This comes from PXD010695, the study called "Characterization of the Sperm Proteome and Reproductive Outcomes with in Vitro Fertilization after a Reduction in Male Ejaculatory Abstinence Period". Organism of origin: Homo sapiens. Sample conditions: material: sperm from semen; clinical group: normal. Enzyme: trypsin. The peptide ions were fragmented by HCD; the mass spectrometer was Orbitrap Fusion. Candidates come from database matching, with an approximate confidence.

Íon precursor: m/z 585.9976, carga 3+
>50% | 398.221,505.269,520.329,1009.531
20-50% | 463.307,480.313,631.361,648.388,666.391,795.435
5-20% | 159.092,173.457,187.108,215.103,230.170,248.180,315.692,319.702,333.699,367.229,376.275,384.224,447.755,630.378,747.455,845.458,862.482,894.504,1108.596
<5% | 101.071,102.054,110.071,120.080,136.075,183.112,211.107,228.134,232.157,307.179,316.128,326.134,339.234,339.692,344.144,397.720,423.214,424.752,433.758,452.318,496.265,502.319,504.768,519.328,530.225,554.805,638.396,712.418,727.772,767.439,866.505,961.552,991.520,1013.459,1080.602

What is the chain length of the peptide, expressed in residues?
The peptide has 11 residues.

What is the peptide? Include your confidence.
(+229.16)-HLWEVDVQGSK(+229.16) 0.99

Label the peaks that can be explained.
{"376.275": "y1", "463.307": "y2", "232.157": "y2(2+)", "520.329": "y3", "648.388": "y4", "747.455": "y5", "862.482": "y6", "961.552": "y7", "367.229": "b1", "480.313": "b2", "666.391": "b3", "333.699": "b3(2+)", "795.435": "b4", "398.221": "b4(2+)", "894.504": "b5", "447.755": "b5(2+)", "1009.531": "b6", "505.269": "b6(2+)", "1108.596": "b7", "554.805": "b7(2+)", "502.319": "y3-H2O", "630.378": "y4-H2O", "631.361": "y4-NH3", "315.692": "y4-H2O(2+)", "845.458": "y6-NH3", "991.520": "b6-H2O", "496.265": "b6-H2O(2+)", "339.234": "a1", "452.318": "a2", "638.396": "a3", "767.439": "a4", "866.505": "a5", "1080.602": "a7", "187.108": "internal VD-CO", "215.103": "internal VD", "228.134": "internal VQ", "316.128": "internal WE", "326.134": "internal EVD-H2O", "344.144": "internal EVD", "530.225": "internal WEVD", "101.071": "Imm-Q", "102.054": "Imm-E", "110.071": "Imm-H", "159.092": "Imm-W", "230.170": "whole tag"}

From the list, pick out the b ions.
b1, b2, b3, b4, b5, b6 and b7.